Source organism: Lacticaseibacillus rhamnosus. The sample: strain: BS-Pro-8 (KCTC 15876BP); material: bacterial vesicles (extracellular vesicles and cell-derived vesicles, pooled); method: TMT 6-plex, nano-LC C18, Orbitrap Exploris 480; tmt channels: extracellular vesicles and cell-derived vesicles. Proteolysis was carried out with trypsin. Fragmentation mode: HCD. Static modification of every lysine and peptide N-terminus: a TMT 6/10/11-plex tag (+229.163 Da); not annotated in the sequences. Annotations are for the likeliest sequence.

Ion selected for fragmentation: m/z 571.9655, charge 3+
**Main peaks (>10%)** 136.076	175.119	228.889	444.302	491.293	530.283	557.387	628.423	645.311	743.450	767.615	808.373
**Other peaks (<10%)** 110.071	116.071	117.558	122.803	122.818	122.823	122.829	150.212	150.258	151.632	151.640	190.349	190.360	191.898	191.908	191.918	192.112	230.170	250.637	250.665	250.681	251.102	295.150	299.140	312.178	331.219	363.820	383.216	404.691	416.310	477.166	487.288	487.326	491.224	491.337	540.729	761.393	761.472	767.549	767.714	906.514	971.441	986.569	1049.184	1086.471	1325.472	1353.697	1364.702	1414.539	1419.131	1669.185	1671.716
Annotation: 110.071 imm. H, 136.076 imm. Y, 175.119 y1, 192.112 y3(2+), 230.170 cleaved tag, 295.150 y2-17, 312.178 y2, 331.219 b1, 383.216 y3, 404.691 y6(2+), 416.310 a2, 444.302 b2, 530.283 y4, 557.387 b3, 628.423 b4, 645.311 y5, 743.450 b5, 808.373 y6, 906.514 b6, 971.441 y7, 1086.471 y8
What it could be:
1. TIIADYYDFAHR (confident, 99%)
Formula: C77[13C]4H117N18[15N]O22; Calculated mass: 1712.8725 Da; Precursor mass error: +1.3 ppm; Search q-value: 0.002; Residues whose order the peaks leave open: none